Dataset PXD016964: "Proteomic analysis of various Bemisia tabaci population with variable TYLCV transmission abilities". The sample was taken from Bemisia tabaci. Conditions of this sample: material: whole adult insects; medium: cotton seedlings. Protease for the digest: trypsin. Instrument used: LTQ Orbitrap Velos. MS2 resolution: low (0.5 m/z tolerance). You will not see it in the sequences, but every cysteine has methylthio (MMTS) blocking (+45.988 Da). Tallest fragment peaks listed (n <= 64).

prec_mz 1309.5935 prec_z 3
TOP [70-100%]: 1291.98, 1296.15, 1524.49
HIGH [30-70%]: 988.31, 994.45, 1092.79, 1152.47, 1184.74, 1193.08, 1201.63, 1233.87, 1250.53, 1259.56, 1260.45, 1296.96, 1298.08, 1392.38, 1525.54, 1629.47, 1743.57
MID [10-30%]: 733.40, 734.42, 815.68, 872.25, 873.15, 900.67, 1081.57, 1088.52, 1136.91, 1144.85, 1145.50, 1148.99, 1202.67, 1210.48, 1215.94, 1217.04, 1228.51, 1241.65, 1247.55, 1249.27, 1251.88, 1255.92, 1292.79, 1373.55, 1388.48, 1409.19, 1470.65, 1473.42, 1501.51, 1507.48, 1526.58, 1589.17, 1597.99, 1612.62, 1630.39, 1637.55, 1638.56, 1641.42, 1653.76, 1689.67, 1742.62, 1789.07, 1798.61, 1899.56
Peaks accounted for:
y7: 733.40
y9 +NF: 994.45
y10 +S: 1081.57
y11 +A: 1152.47
y14 +DQE: 1524.49
y15 +I: 1637.55
y20^2: 1092.79
y21^2 +I: 1148.99
y26^2: 1470.65
y32^3: 1233.87
b7: 873.15
b8 +D: 988.31
b11 +QEQ: 1373.55
b12 +Q: 1501.51
b13^2 +Q(deam): 815.68
b14 +I: 1743.57
b14^2: 872.25
b18^2: 1088.52
b19^2 +N: 1145.50
b21^2 +ID: 1259.56
b23^2 +QE: 1388.48
b27^2: 1597.99
b28^2 +S: 1641.42
y14-17: 1507.48
b13-18: 1612.62
b20-18^2: 1193.08
b21-18^2: 1250.53
y14 isotope: 1525.54
y15 isotope: 1638.56
Top hit: NIHEQNHDQEQQQ(deam)IGNNFNIDQEASNFSNSQAVK, 15% or NIHEQNHDQEQQ(deam)QIGNNFNIDQEASNFSNSQAVK, 15% or NIHEQNHDQEQ(deam)QQIGNNFNIDQEASNFSNSQAVK, 10% or NIHEQN(deam)HDQEQQQIGNNFNIDQEASNFSNSQAVK, 10%
Precursor neutral mass: 3925.759 Da